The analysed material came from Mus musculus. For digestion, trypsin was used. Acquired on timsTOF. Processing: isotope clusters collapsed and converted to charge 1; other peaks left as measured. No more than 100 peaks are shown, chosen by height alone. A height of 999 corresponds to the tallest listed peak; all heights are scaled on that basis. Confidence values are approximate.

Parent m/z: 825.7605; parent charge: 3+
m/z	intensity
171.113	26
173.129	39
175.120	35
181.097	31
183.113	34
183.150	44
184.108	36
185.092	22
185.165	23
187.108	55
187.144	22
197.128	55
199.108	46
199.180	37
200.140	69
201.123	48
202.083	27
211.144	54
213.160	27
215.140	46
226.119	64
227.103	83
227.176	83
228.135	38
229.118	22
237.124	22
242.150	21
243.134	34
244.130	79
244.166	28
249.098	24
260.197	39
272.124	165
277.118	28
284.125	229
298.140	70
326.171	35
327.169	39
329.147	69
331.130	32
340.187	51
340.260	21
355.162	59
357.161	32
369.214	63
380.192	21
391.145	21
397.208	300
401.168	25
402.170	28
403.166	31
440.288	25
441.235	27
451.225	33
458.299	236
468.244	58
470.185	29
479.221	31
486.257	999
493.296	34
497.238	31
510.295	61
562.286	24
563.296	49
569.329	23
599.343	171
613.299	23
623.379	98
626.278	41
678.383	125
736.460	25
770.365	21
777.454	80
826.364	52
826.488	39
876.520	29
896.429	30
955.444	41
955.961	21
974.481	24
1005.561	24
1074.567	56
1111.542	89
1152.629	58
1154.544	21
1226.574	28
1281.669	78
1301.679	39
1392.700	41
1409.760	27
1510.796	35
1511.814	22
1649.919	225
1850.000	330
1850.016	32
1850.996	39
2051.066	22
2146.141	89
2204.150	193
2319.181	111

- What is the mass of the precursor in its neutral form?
  2474.260 Da; that is (m/z − 1.00728) times 3.

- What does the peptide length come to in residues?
  Residues: 22.

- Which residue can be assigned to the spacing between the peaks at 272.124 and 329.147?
  Taking the difference yields 57.023, in agreement with glycine (G), residue mass 57.021.

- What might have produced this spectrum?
  1. [Carbamidomethyl]-VDGPAEPELTKEFEVVGYPTLK - 85%
2. other - 15%

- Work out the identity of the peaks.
  226.119: int. GPA | 244.130: a2 | 260.197: y2 | 272.124: b2 | 298.140: int. PAE | 329.147: b3 | 340.187: int. PEL | 355.162: int. GPAE | 440.288: y4-H2O | 441.235: int. PELT | 458.299: y4 | 479.221: b5-H2O | 497.238: b5 | 569.329: int. PELTK | 626.278: b6 | 678.383: y6 | 777.454: y7 | 876.520: y8 | 1005.561: y9 | 1152.629: y10 | 1281.669: y11 | 1409.760: y12 | 1850.000: y16 | 1850.996: y16 iso1 | 2204.150: y20 | 2319.181: y21

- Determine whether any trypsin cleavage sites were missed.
  1 left uncut: after K11.

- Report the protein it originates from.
  Protein disulfide-isomerase A2 (Pdia2, D3Z6P0), residues 103 to 124.

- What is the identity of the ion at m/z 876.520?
  At m/z 876.520 the ion is y8, which denotes the last 8 residues (VVGYPTLK), charge 1+.

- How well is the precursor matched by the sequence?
  The error is +0.6 ppm relative to the theoretical m/z of 825.7600.